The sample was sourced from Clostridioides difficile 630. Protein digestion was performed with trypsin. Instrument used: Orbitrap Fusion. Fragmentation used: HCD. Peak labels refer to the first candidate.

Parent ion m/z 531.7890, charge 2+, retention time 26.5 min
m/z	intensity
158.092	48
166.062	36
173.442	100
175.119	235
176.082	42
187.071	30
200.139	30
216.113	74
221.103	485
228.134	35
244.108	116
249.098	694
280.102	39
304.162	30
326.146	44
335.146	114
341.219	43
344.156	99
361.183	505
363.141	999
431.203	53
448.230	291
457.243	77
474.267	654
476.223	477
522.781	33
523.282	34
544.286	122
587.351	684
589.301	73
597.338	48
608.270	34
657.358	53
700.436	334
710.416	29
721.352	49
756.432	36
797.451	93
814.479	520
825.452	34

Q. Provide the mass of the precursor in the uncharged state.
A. Multiplying (m/z − 1.00728) by 2 gives a neutral mass of 1061.563 Da.

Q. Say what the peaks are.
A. [(175.119, "y1 +R"), (304.162, "y2 +E"), (361.183, "y3 +G"), (474.267, "y4 +I"), (587.351, "y5 +L"), (700.436, "y6 +L"), (814.479, "y7 +N"), (249.098, "b2 +[Gln->pyro-Glu]-QH"), (363.141, "b3 +N"), (476.223, "b4 +L"), (158.092, "y1-NH3"), (344.156, "y3-NH3"), (457.243, "y4-NH3"), (797.451, "y7-NH3"), (221.103, "a2"), (335.146, "a3"), (448.230, "a4"), (522.781, "prec-H2O^2"), (187.071, "int. GE"), (200.139, "int. NL-CO"), (228.134, "int. NL"), (341.219, "int. NLL"), (523.282, "prec-H2O^2 iso1")]

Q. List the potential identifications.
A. [Gln->pyro-Glu]-QHNLLIGER, probability 0.99

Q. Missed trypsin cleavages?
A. Zero.

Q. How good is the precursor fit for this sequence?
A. m/z (calc) = 531.7882; error = +1.6 ppm.